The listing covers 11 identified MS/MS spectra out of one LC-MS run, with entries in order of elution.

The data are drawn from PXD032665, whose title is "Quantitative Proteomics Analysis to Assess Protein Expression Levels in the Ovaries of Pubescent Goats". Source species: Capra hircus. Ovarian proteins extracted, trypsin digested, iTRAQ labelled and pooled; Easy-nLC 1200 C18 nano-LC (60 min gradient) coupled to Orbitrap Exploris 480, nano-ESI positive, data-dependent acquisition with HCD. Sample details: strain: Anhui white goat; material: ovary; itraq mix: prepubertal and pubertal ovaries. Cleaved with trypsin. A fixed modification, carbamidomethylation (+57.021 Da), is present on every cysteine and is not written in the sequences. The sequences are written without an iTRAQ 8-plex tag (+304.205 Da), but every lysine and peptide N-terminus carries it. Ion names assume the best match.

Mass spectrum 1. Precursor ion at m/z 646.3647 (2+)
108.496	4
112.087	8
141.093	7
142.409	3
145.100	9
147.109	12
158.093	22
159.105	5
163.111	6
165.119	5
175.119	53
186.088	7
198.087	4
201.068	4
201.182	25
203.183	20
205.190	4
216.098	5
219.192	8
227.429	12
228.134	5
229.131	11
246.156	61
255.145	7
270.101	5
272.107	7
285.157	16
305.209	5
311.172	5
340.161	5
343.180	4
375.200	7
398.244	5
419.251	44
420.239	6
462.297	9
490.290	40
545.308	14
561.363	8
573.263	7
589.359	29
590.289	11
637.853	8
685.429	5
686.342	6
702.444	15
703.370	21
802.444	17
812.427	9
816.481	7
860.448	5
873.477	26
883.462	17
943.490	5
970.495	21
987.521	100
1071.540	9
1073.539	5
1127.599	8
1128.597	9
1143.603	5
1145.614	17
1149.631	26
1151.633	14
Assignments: 175.119 [y_1 +R], 246.156 [y_2 +A], 375.200 [y_3 +E], 590.289 [y_5 +NT], 703.370 [y_6 +L], 802.444 [y_7 +V], 873.477 [y_8 +A], 419.251 [b_1 +N], 490.290 [b_2 +A], 589.359 [b_3 +V], 702.444 [b_4 +L], 816.481 [b_5 +N], 158.093 [y_1-NH3], 229.131 [y_2-NH3], 573.263 [y_5-NH3], 686.342 [y_6-NH3], 343.180 [y_6-H2O²⁺], 462.297 [a_2], 561.363 [a_3], 637.853 [p-NH3²⁺], 198.087 [internal NT-H2O], 216.098 [internal NT], 228.134 [internal LN], 112.087 [Imm-R-NH3]
Leading candidate: NAVLNTEAR (confidence 0.99)

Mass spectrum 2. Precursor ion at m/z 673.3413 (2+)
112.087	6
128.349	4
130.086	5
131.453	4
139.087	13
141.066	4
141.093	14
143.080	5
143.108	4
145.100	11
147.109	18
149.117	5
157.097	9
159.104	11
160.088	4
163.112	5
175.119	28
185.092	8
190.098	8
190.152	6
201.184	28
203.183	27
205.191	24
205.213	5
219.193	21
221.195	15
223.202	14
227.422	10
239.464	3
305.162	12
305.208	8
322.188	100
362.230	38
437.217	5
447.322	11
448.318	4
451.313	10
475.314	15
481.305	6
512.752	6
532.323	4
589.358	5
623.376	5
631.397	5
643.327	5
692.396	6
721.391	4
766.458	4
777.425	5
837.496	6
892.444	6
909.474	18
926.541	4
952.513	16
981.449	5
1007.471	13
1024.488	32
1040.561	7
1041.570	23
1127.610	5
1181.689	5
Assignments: 175.119 [y_1 +R], 322.188 [y_2 +F], 437.217 [y_3 +D], 362.230 [b_1 +G], 909.474 [b_5], 1024.488 [b_6 +D], 512.752 [b_6²⁺], 305.162 [y_2-NH3], 777.425 [b_4-NH3], 892.444 [b_5-NH3], 1007.471 [b_6-NH3], 481.305 [a_2], 112.087 [Imm-R-NH3]
Leading candidate: GFREDDFR (confidence 0.85)

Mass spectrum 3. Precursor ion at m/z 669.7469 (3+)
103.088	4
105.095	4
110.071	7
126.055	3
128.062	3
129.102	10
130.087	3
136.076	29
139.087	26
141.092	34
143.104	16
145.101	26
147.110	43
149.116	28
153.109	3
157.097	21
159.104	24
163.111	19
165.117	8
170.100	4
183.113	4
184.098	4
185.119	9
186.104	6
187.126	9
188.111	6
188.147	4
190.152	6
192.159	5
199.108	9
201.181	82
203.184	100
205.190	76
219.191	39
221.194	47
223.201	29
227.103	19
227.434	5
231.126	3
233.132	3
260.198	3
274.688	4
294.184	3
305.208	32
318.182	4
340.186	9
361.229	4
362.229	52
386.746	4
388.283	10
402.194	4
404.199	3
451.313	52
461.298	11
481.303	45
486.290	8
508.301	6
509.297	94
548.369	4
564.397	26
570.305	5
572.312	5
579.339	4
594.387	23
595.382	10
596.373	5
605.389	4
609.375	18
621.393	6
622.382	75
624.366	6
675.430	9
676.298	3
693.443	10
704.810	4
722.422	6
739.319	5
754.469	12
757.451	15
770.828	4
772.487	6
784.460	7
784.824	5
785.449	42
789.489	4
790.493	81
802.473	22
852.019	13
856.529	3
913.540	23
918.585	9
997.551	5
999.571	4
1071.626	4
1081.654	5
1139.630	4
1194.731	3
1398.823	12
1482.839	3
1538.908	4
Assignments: 451.313 [y_1 +K], 564.397 [y_2 +L], 693.443 [y_3 +E], 790.493 [y_4 +P], 362.229 [b_1 +G], 509.297 [b_2 +F], 622.382 [b_3 +I], 785.449 [b_4 +Y], 609.375 [b_5²⁺ +K], 722.422 [b_7²⁺ +PE], 675.430 [y_3-H2O], 772.487 [y_4-H2O], 386.746 [y_4-H2O²⁺], 1538.908 [b_8-H2O], 481.303 [a_2], 594.387 [a_3], 757.451 [a_4], 340.186 [internal PEL], 136.076 [Imm-Y], 305.208 [tag ion]
Leading candidate: GFIYKPELK (confidence 0.99)

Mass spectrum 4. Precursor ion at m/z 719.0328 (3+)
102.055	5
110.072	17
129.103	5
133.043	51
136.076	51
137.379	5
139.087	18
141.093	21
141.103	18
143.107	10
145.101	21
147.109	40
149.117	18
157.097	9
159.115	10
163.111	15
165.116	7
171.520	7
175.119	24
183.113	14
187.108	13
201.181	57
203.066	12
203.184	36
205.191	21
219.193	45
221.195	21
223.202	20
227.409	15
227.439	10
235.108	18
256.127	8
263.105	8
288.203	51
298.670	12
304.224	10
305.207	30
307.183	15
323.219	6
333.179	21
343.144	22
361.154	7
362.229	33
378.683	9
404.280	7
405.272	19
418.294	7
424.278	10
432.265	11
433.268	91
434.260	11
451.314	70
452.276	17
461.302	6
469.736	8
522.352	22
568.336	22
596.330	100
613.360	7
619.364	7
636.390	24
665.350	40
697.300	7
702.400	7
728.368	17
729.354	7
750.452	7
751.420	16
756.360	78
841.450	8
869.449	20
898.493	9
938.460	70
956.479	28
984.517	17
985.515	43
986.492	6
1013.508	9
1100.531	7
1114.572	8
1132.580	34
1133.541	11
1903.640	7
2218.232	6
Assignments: 451.314 [y_1 +K], 522.352 [y_2 +A], 636.390 [y_3 +N], 751.420 [y_4 +D], 898.493 [y_5 +F], 1013.508 [y_6 +D], 1100.531 [y_7 +S], 362.229 [b_1 +G], 433.268 [b_2 +A], 596.330 [b_3 +Y], 756.360 [b_4 +C], 869.449 [b_5 +L], 956.479 [b_6 +S], 619.364 [y_3-NH3], 938.460 [b_6-H2O], 405.272 [a_2], 568.336 [a_3], 728.368 [a_4], 841.450 [a_5], 133.043 [Imm-C(cam)], 136.076 [Imm-Y], 305.207 [tag ion]
Leading candidate: GAYCLSVSDFDNAK (confidence 0.99)

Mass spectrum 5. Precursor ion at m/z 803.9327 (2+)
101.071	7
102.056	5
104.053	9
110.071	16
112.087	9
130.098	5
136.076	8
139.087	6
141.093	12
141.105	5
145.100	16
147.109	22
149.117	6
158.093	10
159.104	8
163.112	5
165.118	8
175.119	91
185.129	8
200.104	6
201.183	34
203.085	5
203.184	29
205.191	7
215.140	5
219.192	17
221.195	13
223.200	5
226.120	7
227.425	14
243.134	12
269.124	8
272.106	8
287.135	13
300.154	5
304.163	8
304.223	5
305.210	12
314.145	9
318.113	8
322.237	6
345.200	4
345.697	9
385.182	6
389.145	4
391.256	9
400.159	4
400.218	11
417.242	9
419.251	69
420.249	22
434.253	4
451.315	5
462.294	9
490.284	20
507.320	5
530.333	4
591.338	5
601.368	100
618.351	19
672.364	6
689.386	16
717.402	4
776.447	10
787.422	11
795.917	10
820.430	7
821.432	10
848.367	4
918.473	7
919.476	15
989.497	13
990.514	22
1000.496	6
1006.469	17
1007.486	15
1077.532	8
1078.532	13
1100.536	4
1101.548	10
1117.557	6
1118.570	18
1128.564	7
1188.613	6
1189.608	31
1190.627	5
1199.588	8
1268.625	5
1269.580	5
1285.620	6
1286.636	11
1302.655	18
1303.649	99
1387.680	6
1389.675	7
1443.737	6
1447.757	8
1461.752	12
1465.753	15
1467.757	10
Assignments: 175.119 [y_1 +R], 304.163 [y_2 +E], 417.242 [y_3 +L], 530.333 [y_4 +L], 601.368 [y_5 +A], 787.422 [y_7 +AD], 918.473 [y_8 +M], 989.497 [y_9 +A], 1117.557 [y_10 +Q], 1188.613 [y_11 +A], 419.251 [b_1 +N], 490.284 [b_2 +A], 618.351 [b_3 +Q], 689.386 [b_4 +A], 820.430 [b_5 +M], 1077.532 [b_8 +ADA], 1190.627 [b_9 +L], 158.093 [y_1-NH3], 287.135 [y_2-NH3], 400.218 [y_3-NH3], 1100.536 [y_10-NH3], 672.364 [b_4-NH3], 391.256 [a_1], 462.294 [a_2], 300.154 [internal DAL], 318.113 [internal MAD], 101.071 [Imm-Q], 102.056 [Imm-E], 104.053 [Imm-M], 112.087 [Imm-R-NH3], 305.210 [tag ion]
Leading candidate: NAQAMADALLER (confidence 0.99)

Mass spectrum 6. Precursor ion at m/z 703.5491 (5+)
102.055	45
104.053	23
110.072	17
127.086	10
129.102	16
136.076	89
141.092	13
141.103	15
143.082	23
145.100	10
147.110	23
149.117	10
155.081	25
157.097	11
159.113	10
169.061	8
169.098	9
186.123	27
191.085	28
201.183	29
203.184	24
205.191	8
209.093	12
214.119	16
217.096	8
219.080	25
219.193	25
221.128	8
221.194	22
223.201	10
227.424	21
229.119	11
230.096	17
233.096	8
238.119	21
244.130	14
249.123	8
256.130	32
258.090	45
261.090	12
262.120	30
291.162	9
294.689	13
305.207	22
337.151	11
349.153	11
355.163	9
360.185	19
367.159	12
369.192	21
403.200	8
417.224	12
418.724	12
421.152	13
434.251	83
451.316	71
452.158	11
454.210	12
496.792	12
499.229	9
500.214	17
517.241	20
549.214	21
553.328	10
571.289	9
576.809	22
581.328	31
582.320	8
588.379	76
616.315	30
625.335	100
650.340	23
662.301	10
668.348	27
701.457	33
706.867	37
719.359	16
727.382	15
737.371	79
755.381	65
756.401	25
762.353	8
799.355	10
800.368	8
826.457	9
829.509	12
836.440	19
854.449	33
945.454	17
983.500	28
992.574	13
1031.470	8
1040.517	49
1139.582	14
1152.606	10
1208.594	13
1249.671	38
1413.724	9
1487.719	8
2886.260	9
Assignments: 451.316 [y_1 +K], 588.379 [y_2 +H], 294.689 [y_2²⁺], 701.457 [y_3 +L], 829.509 [y_4 +Q], 992.574 [y_5 +Y], 496.792 [y_5²⁺], 1152.606 [y_6 +C], 576.809 [y_6²⁺], 1249.671 [y_7 +P], 625.335 [y_7²⁺], 417.224 [y_7³⁺], 706.867 [y_8²⁺ +Y], 756.401 [y_9²⁺ +V], 434.251 [b_1 +E], 581.328 [b_2 +F], 668.348 [b_3 +S], 755.381 [b_4 +S], 854.449 [b_5 +V], 983.500 [b_6 +E], 1040.517 [b_7 +G], 1139.582 [b_8 +V], 650.340 [b_3-H2O], 737.371 [b_4-H2O], 836.440 [b_5-H2O], 1208.594 [b_9-H2O], 553.328 [a_2], 826.457 [a_5], 127.086 [internal PG-CO], 129.102 [internal GV-CO], 155.081 [internal PG], 157.097 [internal GV], 186.123 [internal NV-CO], 191.085 [internal SM-CO], 214.119 [internal NV], 219.080 [internal SM], 221.128 [internal TF-CO], 229.119 [internal VE], 230.096 [internal PC-CO], 233.096 [internal ME-CO], 238.119 [internal PGT-H2O], 244.130 [internal GVS], 249.123 [internal TF], 256.130 [internal PGT], 258.090 [internal PC], 261.090 [internal ME], 262.120 [internal FN], 421.152 [internal YPC], 452.158 [internal CYQ], 517.241 [internal PGTFN], 799.355 [internal PCYQLH], 102.055 [Imm-E], 104.053 [Imm-M], 110.072 [Imm-H], 136.076 [Imm-Y]
Leading candidate: EFSSVEGVSMEPGTFNVYPCYQLHK (confidence 0.99)

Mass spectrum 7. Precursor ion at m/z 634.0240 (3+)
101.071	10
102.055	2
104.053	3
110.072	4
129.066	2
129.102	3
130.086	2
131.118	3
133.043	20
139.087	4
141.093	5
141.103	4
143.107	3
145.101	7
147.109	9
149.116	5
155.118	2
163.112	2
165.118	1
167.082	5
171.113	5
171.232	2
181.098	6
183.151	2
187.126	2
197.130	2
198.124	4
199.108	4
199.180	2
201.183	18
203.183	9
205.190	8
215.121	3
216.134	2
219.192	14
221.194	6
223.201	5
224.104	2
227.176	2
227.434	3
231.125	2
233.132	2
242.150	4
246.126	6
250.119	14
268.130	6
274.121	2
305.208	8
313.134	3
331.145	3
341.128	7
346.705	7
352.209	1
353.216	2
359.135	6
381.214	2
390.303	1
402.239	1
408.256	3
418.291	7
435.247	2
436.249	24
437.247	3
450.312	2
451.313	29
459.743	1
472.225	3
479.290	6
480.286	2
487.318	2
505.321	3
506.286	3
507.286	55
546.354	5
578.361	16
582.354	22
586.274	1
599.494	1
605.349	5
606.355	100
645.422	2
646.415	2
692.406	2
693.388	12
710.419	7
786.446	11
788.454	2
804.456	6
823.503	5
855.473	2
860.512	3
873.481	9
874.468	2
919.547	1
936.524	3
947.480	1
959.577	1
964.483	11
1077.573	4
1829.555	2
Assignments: 451.313 [y_1 +K], 582.354 [y_2 +M], 710.419 [y_3 +Q], 823.503 [y_4 +L], 436.249 [b_1 +M], 507.286 [b_2 +A], 606.355 [b_3 +V], 804.456 [b_5 +PT], 964.483 [b_6 +C], 1077.573 [b_7 +L], 692.406 [y_3-H2O], 693.388 [y_3-NH3], 919.547 [y_5-NH3], 786.446 [b_5-H2O], 408.256 [a_1], 479.290 [a_2], 578.361 [a_3], 171.113 [internal AV], 181.098 [internal PT-H2O], 199.108 [internal PT], 199.180 [internal LL-CO], 227.176 [internal LL], 242.150 [internal LQ], 246.126 [internal CL-CO], 274.121 [internal CL], 341.128 [internal PTC-H2O], 359.135 [internal PTC], 101.071 [Imm-Q], 104.053 [Imm-M], 133.043 [Imm-C(cam)], 305.208 [tag ion]
Leading candidate: MAVPTCLLQMK (confidence 0.99)

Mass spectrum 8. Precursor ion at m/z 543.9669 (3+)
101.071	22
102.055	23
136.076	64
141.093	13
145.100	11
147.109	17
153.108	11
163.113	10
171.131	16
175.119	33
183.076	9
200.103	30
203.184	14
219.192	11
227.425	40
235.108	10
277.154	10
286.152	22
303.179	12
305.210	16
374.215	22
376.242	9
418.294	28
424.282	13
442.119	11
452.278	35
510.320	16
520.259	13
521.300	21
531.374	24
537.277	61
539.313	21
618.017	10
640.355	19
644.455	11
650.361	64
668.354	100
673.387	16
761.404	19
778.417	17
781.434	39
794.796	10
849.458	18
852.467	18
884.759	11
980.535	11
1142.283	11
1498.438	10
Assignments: 175.119 [y_1 +R], 303.179 [y_2 +Q], 374.215 [y_3 +A], 537.277 [y_4 +Y], 650.361 [y_5 +I], 778.417 [y_6 +Q], 849.458 [y_7 +A], 452.278 [b_1 +F], 539.313 [b_2 +S], 668.354 [b_3 +E], 781.434 [b_4 +L], 852.467 [b_5 +A], 980.535 [b_6 +Q], 286.152 [y_2-NH3], 520.259 [y_4-NH3], 761.404 [y_6-NH3], 521.300 [b_2-H2O], 424.282 [a_1], 640.355 [a_3], 200.103 [internal AQ], 235.108 [internal YA], 277.154 [internal IY], 101.071 [Imm-Q], 102.055 [Imm-E], 136.076 [Imm-Y], 305.210 [tag ion]
Leading candidate: FSELAQIYAQR (confidence 0.99)

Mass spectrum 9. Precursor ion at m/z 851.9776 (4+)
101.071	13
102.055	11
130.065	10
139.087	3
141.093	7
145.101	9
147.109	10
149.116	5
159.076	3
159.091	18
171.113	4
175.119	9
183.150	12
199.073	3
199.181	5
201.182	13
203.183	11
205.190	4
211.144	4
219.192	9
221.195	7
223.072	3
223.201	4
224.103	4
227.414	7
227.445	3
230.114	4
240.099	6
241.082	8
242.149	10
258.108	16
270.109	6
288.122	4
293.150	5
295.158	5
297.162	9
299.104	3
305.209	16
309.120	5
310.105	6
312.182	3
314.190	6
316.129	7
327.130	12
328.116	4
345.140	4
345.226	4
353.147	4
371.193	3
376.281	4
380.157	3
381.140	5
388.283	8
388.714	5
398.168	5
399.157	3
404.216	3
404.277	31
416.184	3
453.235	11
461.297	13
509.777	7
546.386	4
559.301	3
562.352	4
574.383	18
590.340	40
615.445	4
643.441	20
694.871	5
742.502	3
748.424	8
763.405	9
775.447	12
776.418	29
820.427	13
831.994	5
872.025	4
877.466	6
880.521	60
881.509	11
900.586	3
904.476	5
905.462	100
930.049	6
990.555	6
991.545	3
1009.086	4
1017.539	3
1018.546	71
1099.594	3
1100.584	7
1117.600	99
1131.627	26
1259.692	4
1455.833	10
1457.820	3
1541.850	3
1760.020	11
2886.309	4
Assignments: 175.119 [y_1 +R], 345.226 [y_3 +GI], 763.405 [y_7], 820.427 [y_8 +G], 1117.600 [y_11 +PLS], 559.301 [y_11²⁺], 775.447 [y_12²⁺ +K], 831.994 [y_13²⁺ +L], 1760.020 [y_14 +P], 880.521 [y_14²⁺], 930.049 [y_15²⁺ +V], 1009.086 [y_17²⁺ +SA], 404.277 [b_1 +V], 461.297 [b_2 +G], 590.340 [b_3 +E], 776.418 [b_4 +W], 905.462 [b_5 +E], 1018.546 [b_6 +L], 1131.627 [b_7 +I], 1259.692 [b_8 +Q], 1099.594 [y_11-H2O], 1100.584 [y_11-NH3], 376.281 [a_1], 562.352 [a_3], 748.424 [a_4], 877.466 [a_5], 990.555 [a_6], 159.076 [internal SA], 171.113 [internal AV], 183.150 [internal PL-CO], 211.144 [internal PL], 230.114 [internal QE-CO], 240.099 [internal QE-H2O], 242.149 [internal IQ], 258.108 [internal QE], 316.129 [internal EW], 327.130 [internal QES-H2O], 345.140 [internal QES], 371.193 [internal IQE], 546.386 [internal LK], 643.441 [internal PLK], 101.071 [Imm-Q], 102.055 [Imm-E], 159.091 [Imm-W], 305.209 [tag ion]
Leading candidate: VGEWELIQESAVPLKPLSGPGYTGIR (confidence 0.99)

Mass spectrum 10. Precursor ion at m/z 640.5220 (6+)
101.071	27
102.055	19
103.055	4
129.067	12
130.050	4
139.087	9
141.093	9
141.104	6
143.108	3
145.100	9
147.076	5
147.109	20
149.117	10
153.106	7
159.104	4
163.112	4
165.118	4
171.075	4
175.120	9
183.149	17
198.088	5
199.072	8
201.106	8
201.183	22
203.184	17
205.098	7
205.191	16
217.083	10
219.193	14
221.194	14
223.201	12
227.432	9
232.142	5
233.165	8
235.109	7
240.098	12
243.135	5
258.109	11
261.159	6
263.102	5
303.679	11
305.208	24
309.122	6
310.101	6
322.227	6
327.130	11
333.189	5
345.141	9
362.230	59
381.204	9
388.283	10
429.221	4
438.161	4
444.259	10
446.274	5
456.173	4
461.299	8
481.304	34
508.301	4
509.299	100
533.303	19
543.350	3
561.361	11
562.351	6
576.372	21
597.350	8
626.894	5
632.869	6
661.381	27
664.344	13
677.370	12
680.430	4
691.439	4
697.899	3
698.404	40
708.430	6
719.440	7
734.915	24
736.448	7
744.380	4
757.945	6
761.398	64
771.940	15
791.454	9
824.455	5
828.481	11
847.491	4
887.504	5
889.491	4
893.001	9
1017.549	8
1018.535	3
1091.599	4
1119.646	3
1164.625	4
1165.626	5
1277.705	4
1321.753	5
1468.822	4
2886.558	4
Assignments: 175.120 [y_1 +R], 232.142 [y_2 +G], 333.189 [y_3 +T], 446.274 [y_4 +L], 533.303 [y_5 +S], 664.344 [y_6 +M], 761.398 [y_7 +P], 381.204 [y_7²⁺], 597.350 [y_8²⁺ +K], 632.869 [y_9²⁺ +A], 1321.753 [y_10 +G], 661.381 [y_10²⁺], 1468.822 [y_11 +F], 734.915 [y_11²⁺], 791.454 [y_12²⁺ +L], 362.230 [b_1 +G], 509.299 [b_2 +F], 719.440 [b_4 +PI], 576.372 [b_5²⁺ +K], 698.404 [b_7²⁺ +ED], 771.940 [b_8²⁺ +F], 828.481 [b_9²⁺ +L], 893.001 [b_10²⁺ +E], 744.380 [y_7-NH3], 1018.535 [y_16-H2O²⁺], 481.304 [a_2], 691.439 [a_4], 129.067 [internal GA], 199.072 [internal SE-H2O], 205.098 [internal FG], 217.083 [internal SE], 233.165 [internal FL-CO], 235.109 [internal DF-CO], 240.098 [internal EQ-H2O], 243.135 [internal LE], 258.109 [internal EQ], 261.159 [internal FL], 263.102 [internal DF], 327.130 [internal EQS-H2O], 345.141 [internal EQS], 561.361 [internal GAK], 562.351 [internal KE], 708.430 [internal FGAK], 101.071 [Imm-Q], 102.055 [Imm-E]
Leading candidate: GFPIKEDFLEQSEQLFGAKPMSLTGR (confidence 0.99)

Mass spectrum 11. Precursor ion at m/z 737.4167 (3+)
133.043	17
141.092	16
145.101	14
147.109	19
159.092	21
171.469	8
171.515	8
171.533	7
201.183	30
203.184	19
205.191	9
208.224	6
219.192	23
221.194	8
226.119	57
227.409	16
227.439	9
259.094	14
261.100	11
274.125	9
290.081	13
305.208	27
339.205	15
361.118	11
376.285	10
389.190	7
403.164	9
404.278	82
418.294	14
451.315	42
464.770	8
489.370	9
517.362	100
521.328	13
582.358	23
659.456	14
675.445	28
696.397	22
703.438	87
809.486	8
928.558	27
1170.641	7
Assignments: 451.315 [y_1 +K], 582.358 [y_2 +M], 696.397 [y_3 +N], 809.486 [y_4 +L], 404.278 [b_1 +V], 517.362 [b_2 +L], 703.438 [b_3 +W], 928.558 [b_5 +PQ], 376.285 [a_1], 489.370 [a_2], 675.445 [a_3], 226.119 [internal PQ], 290.081 [internal CE], 361.118 [internal CEA], 403.164 [internal LCE], 133.043 [Imm-C(cam)], 159.092 [Imm-W], 305.208 [tag ion]
Leading candidate: VLWPQLCEALNMK (confidence 0.99)